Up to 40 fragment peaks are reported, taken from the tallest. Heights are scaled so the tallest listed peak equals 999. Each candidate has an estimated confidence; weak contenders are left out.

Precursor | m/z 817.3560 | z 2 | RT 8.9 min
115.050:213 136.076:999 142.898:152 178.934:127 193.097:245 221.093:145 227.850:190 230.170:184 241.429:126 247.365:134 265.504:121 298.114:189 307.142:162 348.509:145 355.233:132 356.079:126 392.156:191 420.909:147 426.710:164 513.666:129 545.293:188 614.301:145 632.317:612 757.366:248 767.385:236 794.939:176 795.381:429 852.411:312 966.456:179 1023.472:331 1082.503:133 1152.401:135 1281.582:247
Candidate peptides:
1. [TMT6plex]-GGSGGSYGGGGSGGGYGGG [0.90]
Theoretical neutral mass: 1632.6967 Da
Precursor mass error: +0.4 ppm
Cleavages seen: 7 of 18
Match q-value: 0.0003
Observed mass: 1632.697 Da
Order taken from the database: G1-G5, S12-G15, Y16-G19
Peak assignments:
115.050,y2-H2O
136.076,imm(Y)
193.097,int. YG-CO
221.093,int. YG
230.170,whole tag
545.293,b5
614.301,b6-H2O
632.317,b6
795.381,b7
852.411,b8
966.456,b10
1023.472,b11
1281.582,b15

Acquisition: Sample species: Homo sapiens. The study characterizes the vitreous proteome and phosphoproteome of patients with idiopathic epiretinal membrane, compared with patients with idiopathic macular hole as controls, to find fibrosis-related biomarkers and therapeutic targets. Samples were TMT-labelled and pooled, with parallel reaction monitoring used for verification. Sample details: material: vitreous humor. Enzyme used for proteolysis: trypsin. How were the spectra acquired? On Orbitrap Exploris 480, using HCD.